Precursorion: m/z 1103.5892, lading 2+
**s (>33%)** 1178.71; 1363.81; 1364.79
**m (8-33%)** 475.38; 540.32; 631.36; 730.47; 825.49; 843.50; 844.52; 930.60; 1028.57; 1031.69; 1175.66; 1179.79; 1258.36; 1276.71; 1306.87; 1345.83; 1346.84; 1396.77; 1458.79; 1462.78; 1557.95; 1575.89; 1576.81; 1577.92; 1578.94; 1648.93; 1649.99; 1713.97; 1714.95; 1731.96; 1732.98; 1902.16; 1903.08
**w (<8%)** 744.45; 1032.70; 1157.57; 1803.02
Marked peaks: y5+ (475.38), y7+ +GV (631.36), y8+ +V (730.47), y10+ +SI (930.60), y11+ +T (1031.69), y12+ +F (1178.71), y13+ +Q (1306.87), y14+ +G (1363.81), y15+ +V (1462.78), y16+ +D (1577.92), y17+ +A (1648.93), b9+ (744.45), b12+ +VGQ (1028.57), b13+ +F (1175.66), b14+ +T (1276.71), b17+ +SIV (1575.89), b19+ +GV (1731.96), b20+ +A (1803.02), y14-H2O+ (1345.83), b7-H2O+ (540.32), b10-H2O+ (825.49), b13-H2O+ (1157.57), b16-H2O+ (1458.79), b17-H2O+ (1557.95), b19-H2O+ (1713.97), b10+ or y9+ (843.50), b21+ or y20-H2O+ (1902.16), y11+ 13C (1032.70), y12+ 13C (1179.79), y14+ 13C (1364.79), b17+ 13C (1576.81), y16+ 13C (1578.94), y17+ 13C (1649.99), b19+ 13C (1732.98)
Suggested sequence: GGTATAVADVGQFTSIVGVAVGTK
How sure: 99%
Mods: none; Calculated monoisotopic mass: 2205.1641 Da; Precursor mass error: -0.1 ppm; Matched intensity: 91%; Cleavages seen: 12 of 23; Measured neutral mass: 2205.164 Da

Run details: Organisms in this study: Bathymodiolus thermophilus and Bathymodiolus azoricus. Sample conditions: material: gill tissue. The enzyme used for digestion was trypsin. Fragment m/z values are accurate only to about 0.5.